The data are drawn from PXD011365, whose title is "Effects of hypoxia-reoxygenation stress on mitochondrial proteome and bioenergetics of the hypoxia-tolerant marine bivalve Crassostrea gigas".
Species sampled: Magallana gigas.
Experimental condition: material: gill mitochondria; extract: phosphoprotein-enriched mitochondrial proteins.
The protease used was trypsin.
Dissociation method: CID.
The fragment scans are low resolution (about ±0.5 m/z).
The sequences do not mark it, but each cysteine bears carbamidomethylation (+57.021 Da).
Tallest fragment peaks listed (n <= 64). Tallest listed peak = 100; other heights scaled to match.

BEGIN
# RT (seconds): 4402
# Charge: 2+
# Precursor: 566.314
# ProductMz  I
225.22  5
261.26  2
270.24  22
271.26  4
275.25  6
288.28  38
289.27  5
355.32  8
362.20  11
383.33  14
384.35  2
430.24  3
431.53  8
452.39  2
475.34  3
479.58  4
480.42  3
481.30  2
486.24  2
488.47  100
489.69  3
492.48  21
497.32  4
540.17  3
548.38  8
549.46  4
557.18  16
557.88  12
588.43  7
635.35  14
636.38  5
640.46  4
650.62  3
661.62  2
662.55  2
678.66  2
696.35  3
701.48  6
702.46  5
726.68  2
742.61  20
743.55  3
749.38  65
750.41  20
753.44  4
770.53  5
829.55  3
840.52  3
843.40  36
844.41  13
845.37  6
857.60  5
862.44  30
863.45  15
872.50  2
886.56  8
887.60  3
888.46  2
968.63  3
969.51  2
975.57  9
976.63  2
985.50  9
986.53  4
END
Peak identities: y3+ +GAK at 275.25, y4+ +S at 362.20, y5+ +L at 475.34, y6+ +C at 635.35, y7+ +N at 749.38, y8+ +L at 862.44, y9+ +L at 975.57, y9++ at 488.47, b3+ +GVL at 270.24, b4+ +L at 383.33, b5+ +N at 497.32, b7+ +CL at 770.53, b8+ +S at 857.60, b10+ +GA at 985.50, b7-NH3+ at 753.44, b8-NH3+ at 840.52, a4+ at 355.32, a9+ at 886.56, precursor-H2O++ at 557.18, b4+ isotope at 384.35, y6+ isotope at 636.38, y7+ isotope at 750.41, y8+ isotope at 863.45, y9+ isotope at 976.63, b10+ isotope at 986.53
Suggested sequence: GVLLNCLSGAK [very strong, 99%]
Elemental formula: C48H86N14O15S
Bonds covered: 8 of 10
Measured neutral mass: 1130.613 Da
Stretches of unproven order: G1-V2, G9-A10